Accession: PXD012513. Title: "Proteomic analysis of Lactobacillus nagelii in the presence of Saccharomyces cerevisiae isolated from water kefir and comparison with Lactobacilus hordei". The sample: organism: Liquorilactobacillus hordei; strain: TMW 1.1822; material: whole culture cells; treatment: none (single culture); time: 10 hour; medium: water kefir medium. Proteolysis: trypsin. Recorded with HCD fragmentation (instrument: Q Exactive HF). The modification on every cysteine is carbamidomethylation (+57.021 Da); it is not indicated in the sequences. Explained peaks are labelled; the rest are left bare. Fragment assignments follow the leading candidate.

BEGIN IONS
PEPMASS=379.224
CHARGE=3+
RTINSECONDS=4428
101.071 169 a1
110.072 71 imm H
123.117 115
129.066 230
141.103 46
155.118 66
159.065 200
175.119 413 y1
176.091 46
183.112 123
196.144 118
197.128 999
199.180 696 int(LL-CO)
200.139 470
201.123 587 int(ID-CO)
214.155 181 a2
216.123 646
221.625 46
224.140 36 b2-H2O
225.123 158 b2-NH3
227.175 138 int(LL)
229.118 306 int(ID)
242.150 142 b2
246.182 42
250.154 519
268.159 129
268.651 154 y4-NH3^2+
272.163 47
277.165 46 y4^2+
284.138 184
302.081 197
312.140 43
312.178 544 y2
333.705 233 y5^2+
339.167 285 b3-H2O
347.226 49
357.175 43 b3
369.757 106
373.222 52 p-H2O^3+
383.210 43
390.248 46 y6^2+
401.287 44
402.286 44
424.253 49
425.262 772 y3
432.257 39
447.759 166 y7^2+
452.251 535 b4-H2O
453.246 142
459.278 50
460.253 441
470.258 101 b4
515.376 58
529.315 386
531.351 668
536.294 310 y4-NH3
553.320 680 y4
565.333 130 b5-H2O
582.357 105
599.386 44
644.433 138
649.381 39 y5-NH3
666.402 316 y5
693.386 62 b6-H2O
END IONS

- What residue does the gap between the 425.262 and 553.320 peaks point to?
  Observed difference: 128.058. Matching residue: glutamine (Q). Residue mass: 128.059.

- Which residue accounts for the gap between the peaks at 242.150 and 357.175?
  The separation is 115.025, consistent with aspartate (D) at residue mass 115.027.

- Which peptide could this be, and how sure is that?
  QIDLLQLHR, 99%

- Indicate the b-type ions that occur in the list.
  b2, b3 and b4.

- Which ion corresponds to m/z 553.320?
  m/z 553.320 corresponds to y4, i.e. the last 4 residues (QLHR), charge 1+.

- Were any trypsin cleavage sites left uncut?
  Missed cleavages: none.